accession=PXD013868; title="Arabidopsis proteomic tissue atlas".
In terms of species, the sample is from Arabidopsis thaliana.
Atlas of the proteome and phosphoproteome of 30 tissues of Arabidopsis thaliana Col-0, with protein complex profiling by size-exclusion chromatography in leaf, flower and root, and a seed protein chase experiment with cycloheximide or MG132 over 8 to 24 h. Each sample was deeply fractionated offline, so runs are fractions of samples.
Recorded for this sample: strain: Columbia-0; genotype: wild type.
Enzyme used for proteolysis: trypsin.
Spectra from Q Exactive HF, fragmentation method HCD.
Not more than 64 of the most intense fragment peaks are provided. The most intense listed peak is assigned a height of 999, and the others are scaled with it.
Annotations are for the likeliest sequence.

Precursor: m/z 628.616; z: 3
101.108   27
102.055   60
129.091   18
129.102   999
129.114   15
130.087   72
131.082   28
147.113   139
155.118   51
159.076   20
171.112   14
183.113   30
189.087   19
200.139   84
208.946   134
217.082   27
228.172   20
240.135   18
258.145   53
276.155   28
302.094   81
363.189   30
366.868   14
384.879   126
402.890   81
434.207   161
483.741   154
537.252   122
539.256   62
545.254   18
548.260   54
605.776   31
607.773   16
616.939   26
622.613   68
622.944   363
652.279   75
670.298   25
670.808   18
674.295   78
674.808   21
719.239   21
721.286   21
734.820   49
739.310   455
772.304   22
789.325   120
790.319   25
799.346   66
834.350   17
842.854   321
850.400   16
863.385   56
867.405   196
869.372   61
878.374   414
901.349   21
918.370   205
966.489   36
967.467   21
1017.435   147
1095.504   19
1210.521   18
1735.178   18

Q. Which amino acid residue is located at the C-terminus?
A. Residue: lysine (K).

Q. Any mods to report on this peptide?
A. No modification to report.

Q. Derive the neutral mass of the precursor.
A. The expression (m/z − 1.00728) × 3 evaluates to 1882.826 Da.

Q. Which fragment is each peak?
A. y1 +K 147.113, y2 +E 276.155, y3 +S 363.189, y5 +SS 537.252, y6 +D 652.279, y7 +S 739.310, y8 +K 867.405, y8²⁺ 434.207, y9²⁺ +V 483.741, y10 +E 1095.504, y10²⁺ 548.260, y11²⁺ +D 605.776, y12²⁺ +E 670.298, y13²⁺ +E 734.820, y14²⁺ +E 799.346, y15²⁺ +S 842.854, y16²⁺ +A 878.374, b2 +KA 200.139, b5 +SEE 545.254, b6 +E 674.295, b7 +D 789.325, b8 +E 918.370, b9 +V 1017.435, b16²⁺ 869.372, y1-H2O 129.102, y1-NH3 130.087, y2-H2O 258.145, y10-H2O²⁺ 539.256, y15-NH3²⁺ 834.350, b2-NH3 183.113, b7-NH3 772.304, b8-NH3 901.349, b11-H2O²⁺ 607.773, a1 101.108, precursor-H2O³⁺ 622.613, precursor-NH3³⁺ 622.944, AS-CO internal 131.082, AS internal 159.076, SE-CO internal 189.087, SE internal 217.082, VK internal 228.172, imm E 102.055

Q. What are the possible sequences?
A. KASEEEDEVKSDSSSEK, probability 0.99

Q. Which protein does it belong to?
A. DEAD-box ATP-dependent RNA helicase 7 (RH7, Q39189), residues 60 to 76; it is shared, with other genes numbering 2.

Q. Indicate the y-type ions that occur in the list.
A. y1, y2, y3, y5, y6, y7, y8, y9, y10, y11, y12, y13, y14, y15 and y16.

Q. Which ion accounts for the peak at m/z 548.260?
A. The signal at m/z 548.260 is annotated y10²⁺: the last 10 residues (EVKSDSSSEK), charge 2+.